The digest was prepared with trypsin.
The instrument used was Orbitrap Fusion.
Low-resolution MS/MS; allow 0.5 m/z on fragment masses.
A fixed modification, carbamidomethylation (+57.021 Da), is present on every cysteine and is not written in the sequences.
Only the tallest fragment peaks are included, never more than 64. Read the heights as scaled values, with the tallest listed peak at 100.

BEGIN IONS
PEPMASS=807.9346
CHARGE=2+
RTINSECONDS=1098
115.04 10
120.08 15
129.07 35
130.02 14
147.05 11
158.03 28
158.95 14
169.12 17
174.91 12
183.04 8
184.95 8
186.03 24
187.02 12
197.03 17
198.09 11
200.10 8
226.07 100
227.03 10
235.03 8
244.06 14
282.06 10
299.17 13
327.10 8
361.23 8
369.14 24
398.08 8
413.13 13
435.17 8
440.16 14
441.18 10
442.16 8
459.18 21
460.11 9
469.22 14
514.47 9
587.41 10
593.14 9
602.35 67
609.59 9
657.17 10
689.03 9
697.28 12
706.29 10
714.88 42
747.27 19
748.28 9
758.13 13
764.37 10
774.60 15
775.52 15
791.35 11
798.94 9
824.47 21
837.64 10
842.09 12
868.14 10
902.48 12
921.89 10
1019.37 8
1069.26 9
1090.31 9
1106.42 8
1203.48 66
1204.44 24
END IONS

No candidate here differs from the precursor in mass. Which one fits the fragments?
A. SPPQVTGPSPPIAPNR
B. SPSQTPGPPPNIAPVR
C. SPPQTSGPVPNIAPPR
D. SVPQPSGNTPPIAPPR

Best fit: D
b and y ions matched: 5 for A, 4 for B, 6 for C and 12 for D.

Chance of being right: 0.99
Fragment matches:
mz,ion
158.03,y1-NH3
169.12,b2-H2O
174.91,y1
369.14,y3
440.16,y4
602.35,y12^2
714.88,y14^2
747.27,y7
748.28,y7 M+1
764.37,y15^2
798.94,prec-H2O^2
868.14,b9
1019.37,y10
1106.42,y11
1203.48,y12
1204.44,y12 M+1